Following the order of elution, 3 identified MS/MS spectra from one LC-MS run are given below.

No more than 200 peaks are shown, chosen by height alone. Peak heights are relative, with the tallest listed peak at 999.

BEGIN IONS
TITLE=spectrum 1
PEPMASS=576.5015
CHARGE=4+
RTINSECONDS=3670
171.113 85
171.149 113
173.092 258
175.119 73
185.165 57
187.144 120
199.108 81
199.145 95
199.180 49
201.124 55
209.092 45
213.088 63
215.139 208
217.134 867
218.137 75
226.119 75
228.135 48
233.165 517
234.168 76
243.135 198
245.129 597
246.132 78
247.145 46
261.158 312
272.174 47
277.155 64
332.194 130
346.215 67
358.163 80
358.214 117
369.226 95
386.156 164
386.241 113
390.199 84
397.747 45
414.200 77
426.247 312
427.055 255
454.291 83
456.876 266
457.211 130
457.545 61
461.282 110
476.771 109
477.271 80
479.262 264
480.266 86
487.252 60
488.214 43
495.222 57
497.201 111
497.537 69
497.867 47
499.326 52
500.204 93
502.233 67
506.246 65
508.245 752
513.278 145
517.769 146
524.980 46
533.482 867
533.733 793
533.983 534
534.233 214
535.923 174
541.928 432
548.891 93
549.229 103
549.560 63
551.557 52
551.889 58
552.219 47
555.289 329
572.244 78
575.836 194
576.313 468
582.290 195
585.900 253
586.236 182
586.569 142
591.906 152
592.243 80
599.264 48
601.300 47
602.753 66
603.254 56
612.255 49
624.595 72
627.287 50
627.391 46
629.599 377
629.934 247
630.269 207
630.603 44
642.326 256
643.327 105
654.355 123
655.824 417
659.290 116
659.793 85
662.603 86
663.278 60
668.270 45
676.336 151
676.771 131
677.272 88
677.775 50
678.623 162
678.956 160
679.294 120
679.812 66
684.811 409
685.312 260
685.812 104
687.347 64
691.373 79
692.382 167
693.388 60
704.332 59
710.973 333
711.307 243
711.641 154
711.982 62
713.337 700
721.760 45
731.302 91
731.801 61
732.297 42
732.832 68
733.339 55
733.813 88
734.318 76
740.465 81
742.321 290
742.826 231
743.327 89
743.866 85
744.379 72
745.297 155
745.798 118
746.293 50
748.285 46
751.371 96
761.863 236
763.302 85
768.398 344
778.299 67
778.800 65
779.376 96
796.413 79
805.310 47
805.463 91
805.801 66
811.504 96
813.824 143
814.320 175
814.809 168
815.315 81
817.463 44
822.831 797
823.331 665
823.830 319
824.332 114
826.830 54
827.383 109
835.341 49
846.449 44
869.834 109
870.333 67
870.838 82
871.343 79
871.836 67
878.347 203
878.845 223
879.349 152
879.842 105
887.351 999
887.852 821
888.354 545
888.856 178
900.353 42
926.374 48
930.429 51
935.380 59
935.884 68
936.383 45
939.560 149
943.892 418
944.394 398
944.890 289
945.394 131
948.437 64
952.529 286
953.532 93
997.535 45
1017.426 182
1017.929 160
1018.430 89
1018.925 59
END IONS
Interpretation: ATPFIEC[+58.0055]N[+0.9840]GGRGTC[+58.0055]HYFANK [90%]
Matched peaks: 173.092 b2; 261.158 y2; 332.194 y3; 358.214 int(PFI); 390.199 y6(2+); 456.876 y12(3+); 457.211 y12(3+) isotope; 457.545 y12(3+) 2nd isotope; 479.262 y4; 480.266 y4 isotope; 487.252 int(PFIE); 495.222 y13(3+); 533.482 y18(4+); 533.733 y18(4+) isotope; 533.983 y18(4+) 2nd isotope; 534.233 y18(4+) 3rd isotope; 548.891 y14(3+); 549.229 y14(3+) isotope; 549.560 y14(3+) 2nd isotope; 572.244 parent-NH3(4+); 591.906 y15(3+); 592.243 y15(3+) isotope; 629.599 y16(3+); 629.934 y16(3+) isotope; 630.269 y16(3+) 2nd isotope; 630.603 y16(3+) 3rd isotope; 642.326 y5; 643.327 y5 isotope; 678.623 y17(3+); 678.956 y17(3+) isotope; 679.294 y17(3+) 2nd isotope; 684.811 y12(2+); 685.312 y12(2+) isotope; 685.812 y12(2+) 2nd isotope; 710.973 y18(3+); 711.307 y18(3+) isotope; 711.641 y18(3+) 2nd isotope; 711.982 y18(3+) 3rd isotope; 733.813 y13-NH3(2+); 734.318 y13-NH3(2+) isotope; 742.321 y13(2+); 742.826 y13(2+) isotope; 743.327 y13(2+) 2nd isotope; 763.302 int(PFIEC[+58.0055]N[+0.9840]); 779.376 y6; 813.824 y14-H2O(2+); 814.320 y14-NH3(2+); 814.809 y14-NH3(2+) isotope; 815.315 y14-NH3(2+) 2nd isotope; 822.831 y14(2+); 823.331 y14(2+) isotope; 823.830 y14(2+) 2nd isotope; 824.332 y14(2+) 3rd isotope; 878.347 y15-H2O(2+); 878.845 y15-H2O(2+) isotope; 879.349 y15-H2O(2+) 2nd isotope; 879.842 y15-H2O(2+) 3rd isotope; 887.351 y15(2+); 887.852 y15(2+) isotope; 888.354 y15(2+) 2nd isotope; 888.856 y15(2+) 3rd isotope; 935.380 b8; 936.383 b8 isotope; 943.892 y16(2+); 944.394 y16(2+) isotope; 944.890 y16(2+) 2nd isotope; 945.394 y16(2+) 3rd isotope; 1017.426 y17(2+); 1017.929 y17(2+) isotope; 1018.430 y17(2+) 2nd isotope; 1018.925 y17(2+) 3rd isotope

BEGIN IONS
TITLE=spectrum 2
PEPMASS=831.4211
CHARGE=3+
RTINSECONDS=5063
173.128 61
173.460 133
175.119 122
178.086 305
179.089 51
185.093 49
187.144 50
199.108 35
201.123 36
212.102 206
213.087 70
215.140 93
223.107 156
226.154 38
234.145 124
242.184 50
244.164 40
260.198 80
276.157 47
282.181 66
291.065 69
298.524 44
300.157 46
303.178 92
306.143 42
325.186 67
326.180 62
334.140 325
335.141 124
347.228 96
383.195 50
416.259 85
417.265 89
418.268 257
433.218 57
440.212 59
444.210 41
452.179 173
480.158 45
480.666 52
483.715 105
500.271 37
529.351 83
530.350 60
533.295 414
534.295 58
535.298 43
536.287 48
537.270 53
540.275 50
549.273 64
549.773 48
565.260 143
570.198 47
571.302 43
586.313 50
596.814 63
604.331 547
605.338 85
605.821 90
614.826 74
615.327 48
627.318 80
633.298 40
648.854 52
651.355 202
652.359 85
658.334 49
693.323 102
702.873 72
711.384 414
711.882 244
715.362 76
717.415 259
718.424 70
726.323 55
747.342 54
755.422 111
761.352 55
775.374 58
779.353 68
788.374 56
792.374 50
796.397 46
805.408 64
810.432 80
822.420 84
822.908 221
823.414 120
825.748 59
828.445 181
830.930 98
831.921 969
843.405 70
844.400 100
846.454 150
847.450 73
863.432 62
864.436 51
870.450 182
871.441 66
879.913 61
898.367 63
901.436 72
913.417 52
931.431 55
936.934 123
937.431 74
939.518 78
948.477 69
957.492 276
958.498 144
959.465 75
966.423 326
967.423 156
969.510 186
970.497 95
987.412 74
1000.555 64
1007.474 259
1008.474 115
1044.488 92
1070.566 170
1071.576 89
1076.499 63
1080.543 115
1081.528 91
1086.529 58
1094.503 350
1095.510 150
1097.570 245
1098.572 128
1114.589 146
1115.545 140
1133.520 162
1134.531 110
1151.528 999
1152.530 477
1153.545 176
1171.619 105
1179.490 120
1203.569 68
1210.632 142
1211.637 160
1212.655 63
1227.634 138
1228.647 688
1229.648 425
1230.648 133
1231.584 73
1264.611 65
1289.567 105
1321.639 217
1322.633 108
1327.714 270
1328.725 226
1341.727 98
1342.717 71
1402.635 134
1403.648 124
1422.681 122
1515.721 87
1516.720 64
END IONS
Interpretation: IKEEGTGIELTGIGSC[+58.0055]EIAN[+0.9840]ALSK [90%]
Matched peaks: 187.144 int(LT-CO); 201.123 y4-NH3(2+); 215.140 int(LT); 234.145 y2; 242.184 b2; 291.065 int(C[+58.0055]E); 300.157 int(GIE); 347.228 y3; 418.268 y4; 444.210 int(KEEG); 500.271 b4; 533.295 y5; 534.295 y5 isotope; 535.298 y5 2nd isotope; 586.313 b11(2+); 604.331 y6; 605.338 y6 isotope; 605.821 b12-H2O(2+); 614.826 b12(2+); 615.327 b12(2+) isotope; 658.334 b6; 715.362 b7; 717.415 y7; 718.424 y7 isotope; 810.432 b8-H2O; 825.748 parent-NH3(3+); 828.445 b8; 846.454 y8; 847.450 y8 isotope; 879.913 b17-NH3(2+); 957.492 b9; 958.498 b9 isotope; 1007.474 y9; 1008.474 y9 isotope; 1070.566 b10; 1071.576 b10 isotope; 1076.499 y10-H2O; 1094.503 y10; 1095.510 y10 isotope; 1133.520 y11-H2O; 1134.531 y11-H2O isotope; 1151.528 y11; 1152.530 y11 isotope; 1153.545 y11 2nd isotope; 1171.619 b11; 1210.632 b12-H2O; 1211.637 b12-H2O isotope; 1212.655 b12-H2O 2nd isotope; 1228.647 b12; 1229.648 b12 isotope; 1230.648 b12 2nd isotope; 1264.611 y12; 1321.639 y13; 1322.633 y13 isotope; 1341.727 b13; 1342.717 b13 isotope; 1422.681 y14

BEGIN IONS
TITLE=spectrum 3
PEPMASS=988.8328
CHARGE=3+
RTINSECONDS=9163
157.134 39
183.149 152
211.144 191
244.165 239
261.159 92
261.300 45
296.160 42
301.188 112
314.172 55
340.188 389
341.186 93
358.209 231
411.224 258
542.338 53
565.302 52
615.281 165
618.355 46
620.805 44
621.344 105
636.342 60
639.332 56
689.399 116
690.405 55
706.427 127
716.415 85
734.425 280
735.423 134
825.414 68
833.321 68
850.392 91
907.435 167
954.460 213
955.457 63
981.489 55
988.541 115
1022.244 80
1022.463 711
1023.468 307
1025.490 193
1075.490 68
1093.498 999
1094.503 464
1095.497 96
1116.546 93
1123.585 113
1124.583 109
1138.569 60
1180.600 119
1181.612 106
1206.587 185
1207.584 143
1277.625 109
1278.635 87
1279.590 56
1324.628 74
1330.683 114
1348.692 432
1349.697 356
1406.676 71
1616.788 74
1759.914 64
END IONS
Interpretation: LFVGLGFPYEGPAPLEAIAN[+0.9840]GC[+58.0055]AFLNPK [90%]
Matched peaks: 183.149 int(PL-CO); 211.144 int(PL); 244.165 y2; 261.159 b2; 296.160 int(LEA-H2O); 314.172 int(LEA); 340.188 int(PLE); 341.186 y3-NH3; 358.209 y3; 411.224 int(APLE); 615.281 int(PYEGPA); 618.355 y5; 689.399 y6; 690.405 y6 isotope; 706.427 a7; 716.415 b7-H2O; 734.425 b7; 735.423 b7 isotope; 907.435 y8; 1022.463 y9; 1023.468 y9 isotope; 1093.498 y10; 1094.503 y10 isotope; 1095.497 y10 2nd isotope; 1123.585 b10; 1124.583 b10 isotope; 1180.600 b11; 1181.612 b11 isotope; 1206.587 y11; 1207.584 y11 isotope; 1330.683 b13-H2O; 1348.692 b13; 1349.697 b13 isotope; 1406.676 y13; 1616.788 y15

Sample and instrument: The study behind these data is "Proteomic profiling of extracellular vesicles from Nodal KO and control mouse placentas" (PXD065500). This one is from Mus musculus. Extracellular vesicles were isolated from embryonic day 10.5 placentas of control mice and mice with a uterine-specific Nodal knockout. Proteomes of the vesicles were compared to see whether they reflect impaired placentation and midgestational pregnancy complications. The sample: material: placental extracellular vesicles; time: embryonic day 10.5; extract: size exclusion chromatography EVs, gel band. Proteins were subjected to digestion with trypsin. Which instrument? Orbitrap Fusion.